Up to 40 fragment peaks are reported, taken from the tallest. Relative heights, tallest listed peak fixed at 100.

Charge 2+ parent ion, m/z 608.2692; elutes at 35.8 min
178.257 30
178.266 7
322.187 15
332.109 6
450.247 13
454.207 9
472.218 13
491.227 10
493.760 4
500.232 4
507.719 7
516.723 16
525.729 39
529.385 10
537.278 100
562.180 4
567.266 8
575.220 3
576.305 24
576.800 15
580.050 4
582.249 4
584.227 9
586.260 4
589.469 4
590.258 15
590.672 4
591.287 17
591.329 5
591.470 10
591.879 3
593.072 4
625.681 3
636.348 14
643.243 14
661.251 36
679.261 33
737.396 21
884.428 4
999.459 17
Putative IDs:
  SEDM(ox)TVSQRF 99%
Chemical formula: C49H78N14O20S | Calculated mass: 1214.5238 Da | Mass error: +0.1 ppm | Bond coverage: 8 of 9 | From protein: Extended synaptotagmin-2 (ESYT2, A0FGR8) | Protein's organism: Homo sapiens | Precursor neutral mass: 1214.524 Da
Annotation: 322.187 -> y2 | 332.109 -> b3 | 450.247 -> y3 | 491.227 -> y8-H2O 2+ | 500.232 -> y8 2+ | 516.723 -> b9-H2O 2+ | 525.729 -> b9 2+ | 537.278 -> y4 | 562.180 -> b5-H2O | 636.348 -> y5 | 661.251 -> b6-H2O | 679.261 -> b6 | 737.396 -> y6 | 884.428 -> y7 | 999.459 -> y8

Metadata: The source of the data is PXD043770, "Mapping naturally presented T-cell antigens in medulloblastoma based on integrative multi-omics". Source species: Homo sapiens. The sample: material: brain tumor tissue; clinical group: medulloblastoma; extract: HLA class I immunoprecipitation (W6/32). The analysis was done without digesting the sample with a protease. Recorded with CID fragmentation (instrument: Orbitrap Fusion Lumos).